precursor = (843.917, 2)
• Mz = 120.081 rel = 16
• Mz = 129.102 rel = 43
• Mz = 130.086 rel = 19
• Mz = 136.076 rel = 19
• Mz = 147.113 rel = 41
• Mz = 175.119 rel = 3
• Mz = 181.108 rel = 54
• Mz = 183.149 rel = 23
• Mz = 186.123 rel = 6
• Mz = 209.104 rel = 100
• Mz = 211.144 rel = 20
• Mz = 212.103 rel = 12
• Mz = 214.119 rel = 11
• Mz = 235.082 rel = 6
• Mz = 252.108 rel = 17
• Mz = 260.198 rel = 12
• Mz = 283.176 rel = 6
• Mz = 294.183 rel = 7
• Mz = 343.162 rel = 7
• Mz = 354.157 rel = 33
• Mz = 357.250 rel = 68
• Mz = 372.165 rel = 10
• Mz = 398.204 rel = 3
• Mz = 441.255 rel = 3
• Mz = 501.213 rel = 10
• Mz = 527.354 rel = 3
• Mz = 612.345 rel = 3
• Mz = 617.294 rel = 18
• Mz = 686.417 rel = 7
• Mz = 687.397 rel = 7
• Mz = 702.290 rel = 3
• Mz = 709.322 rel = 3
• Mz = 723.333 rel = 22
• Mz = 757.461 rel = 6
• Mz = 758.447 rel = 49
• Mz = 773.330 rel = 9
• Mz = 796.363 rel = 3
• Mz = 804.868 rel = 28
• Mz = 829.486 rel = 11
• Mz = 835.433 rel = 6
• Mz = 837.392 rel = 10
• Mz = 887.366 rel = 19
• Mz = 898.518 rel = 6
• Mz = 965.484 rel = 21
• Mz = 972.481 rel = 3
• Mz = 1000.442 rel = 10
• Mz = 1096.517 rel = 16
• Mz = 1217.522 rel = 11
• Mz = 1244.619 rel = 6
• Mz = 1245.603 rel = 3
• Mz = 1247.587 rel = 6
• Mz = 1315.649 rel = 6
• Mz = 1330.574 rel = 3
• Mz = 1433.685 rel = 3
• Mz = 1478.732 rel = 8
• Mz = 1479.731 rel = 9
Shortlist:
#1 HAYESNANLC(+57.02)GLPLK, probability 99%
Modified residues: carbamidomethylation on C10
Theoretical neutral mass: 1685.8195 Da
Order not fixed by the main ion series: H1-A2, S5-N6
What each peak is: y1-H2O = 129.10; y1-NH3 = 130.09; imm(Y) = 136.08; y1 = 147.11; a2 = 181.11; int LP-CO = 183.15; b2 = 209.10; int LP = 211.14; y2 = 260.20; b3-H2O = 354.16; y3 = 357.25; b3 = 372.17; b4 = 501.21; y5 = 527.35; y6 = 687.40; b6 = 702.29; b7 = 773.33; b8 = 887.37; b9 = 1000.44; b11 = 1217.52; y12 = 1315.65; b12 = 1330.57; y13 = 1478.73; y13 isotope = 1479.73

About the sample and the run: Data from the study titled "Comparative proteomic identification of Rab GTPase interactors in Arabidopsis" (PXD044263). The sample originates from Arabidopsis thaliana. Sample conditions: strain: Col-0; material: roots; treatment: naphthyl acetic acid; dose: 5 µM; time: 3 days after treatment (17 days growth); medium: 0.3x Murashige and Skoog, 1% sucrose, liquid; extract: anti-GFP co-immunoprecipitation of crosslinked microsomes. The sample was digested using trypsin. Instrument of acquisition: Q Exactive.